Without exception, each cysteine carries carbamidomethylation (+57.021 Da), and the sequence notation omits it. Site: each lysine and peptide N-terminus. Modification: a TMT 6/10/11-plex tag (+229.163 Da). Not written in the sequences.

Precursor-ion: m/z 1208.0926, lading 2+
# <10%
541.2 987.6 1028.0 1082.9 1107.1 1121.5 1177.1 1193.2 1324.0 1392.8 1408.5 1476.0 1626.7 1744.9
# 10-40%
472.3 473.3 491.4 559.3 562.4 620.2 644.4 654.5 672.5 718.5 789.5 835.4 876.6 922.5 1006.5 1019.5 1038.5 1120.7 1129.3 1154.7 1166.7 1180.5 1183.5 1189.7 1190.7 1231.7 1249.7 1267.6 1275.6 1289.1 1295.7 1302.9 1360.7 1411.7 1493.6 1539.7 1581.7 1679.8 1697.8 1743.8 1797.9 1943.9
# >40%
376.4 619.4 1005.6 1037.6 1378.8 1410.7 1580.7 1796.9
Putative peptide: LESLYSDEEDESAVGADK
Match confidence: confident
Chemical formula: C97[13C]8H165N21[15N]2O41; Mass error: -1.5 ppm; Matched intensity: 82%; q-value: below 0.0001
Matched peaks: b7 at 1037.6, b10 at 1410.7, y11 at 1378.8, y8 at 1005.6, y4 at 619.4, b14 at 1796.9, y1 at 376.4, y13 at 1580.7, y7 at 876.6, y5 at 718.5, b5 at 835.4, y14 at 1743.8, b11 at 1539.7, b8 at 1166.7, b4 at 672.5, b2 at 472.3, y9 at 1120.7, b13 at 1697.8, b9 at 1295.7, y6 at 789.5, y16 at 1943.9, y11-H2O at 1360.7, b3 at 559.3, y8 isotope at 1006.5, y10 at 1249.7, b6 at 922.5, y10-H2O at 1231.7, b10 isotope at 1411.7, b7 isotope at 1038.5, y2 at 491.4, b14 isotope at 1797.9, b2 isotope at 473.3, y4 isotope at 620.2, y12 at 1493.6, a4 at 644.4, b7-H2O at 1019.5, b13-H2O at 1679.8, y13 isotope at 1581.7, b4-H2O at 654.5, y3 at 562.4, y9 isotope at 1121.5, y8-H2O at 987.6, y14 isotope at 1744.9, y17-H2O++ at 1028.0, b12 at 1626.7

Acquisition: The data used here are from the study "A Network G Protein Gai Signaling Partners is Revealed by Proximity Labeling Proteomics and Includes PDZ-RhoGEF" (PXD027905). Source species: Homo sapiens. Protein cleavage by trypsin. Fragment spectra were generated by CID and measured on Orbitrap Fusion. Fragment m/z values are accurate only to about 0.5.